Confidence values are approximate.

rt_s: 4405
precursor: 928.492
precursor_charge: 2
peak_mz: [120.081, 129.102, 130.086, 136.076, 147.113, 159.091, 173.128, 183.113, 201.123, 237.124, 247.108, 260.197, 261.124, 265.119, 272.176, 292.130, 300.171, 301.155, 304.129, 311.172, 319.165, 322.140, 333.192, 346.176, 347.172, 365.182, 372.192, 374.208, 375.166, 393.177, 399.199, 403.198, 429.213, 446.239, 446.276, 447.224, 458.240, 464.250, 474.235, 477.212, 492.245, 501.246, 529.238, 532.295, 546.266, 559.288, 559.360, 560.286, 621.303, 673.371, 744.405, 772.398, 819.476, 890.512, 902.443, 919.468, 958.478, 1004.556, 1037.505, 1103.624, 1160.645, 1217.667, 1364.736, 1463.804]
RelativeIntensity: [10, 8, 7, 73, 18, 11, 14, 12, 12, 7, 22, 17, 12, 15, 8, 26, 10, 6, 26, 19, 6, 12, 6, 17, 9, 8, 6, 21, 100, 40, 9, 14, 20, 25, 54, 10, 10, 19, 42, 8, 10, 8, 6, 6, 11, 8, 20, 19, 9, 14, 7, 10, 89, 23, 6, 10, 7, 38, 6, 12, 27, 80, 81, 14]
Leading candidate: AGYTVFGGVNAPYIWLK
How sure: almost certain, 99%
PTMs: none
Elemental formula: C91H130N20O22
Backbone bonds with an ion: 13 of 16
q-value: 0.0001
Source protein: LL-diaminopimelate aminotransferase (dapL, A0A857DJM9)
Organism: Dehalobacter restrictus
Stretches of unproven order: A1-Y3, P12-Y13
Fragment matches: {"375.166": "b4-18", "819.476": "y6", "1364.736": "y12", "1217.667": "y11", "136.076": "imm. Y", "446.276": "y3", "474.235": "b5-18", "393.177": "b4", "1004.556": "y8", "1160.645": "y10", "292.130": "b3", "304.129": "int. GYT-18", "890.512": "y7", "247.108": "int. YT-18", "374.208": "int. PYI", "559.360": "y4", "464.250": "a5", "560.286": "int. PYIW", "147.113": "y1", "260.197": "y2", "265.119": "int. YT", "173.128": "int. TV-28", "1463.804": "y13", "673.371": "int. PYIWL", "261.124": "int. PY", "201.123": "int. TV", "183.113": "int. TV-18", "322.140": "int. GYT", "1103.624": "y9", "159.091": "imm. W", "492.245": "b5", "120.081": "imm. F", "300.171": "int. IW", "621.303": "b6-18", "129.102": "y1-18", "365.182": "a4", "272.176": "int. IW-28", "237.124": "int. YT-28", "130.086": "y1-17", "1037.505": "b11"}

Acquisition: Organism: Dehalobacter restrictus. Digest: trypsin. Data were collected with HCD fragmentation on Orbitrap Exploris 480.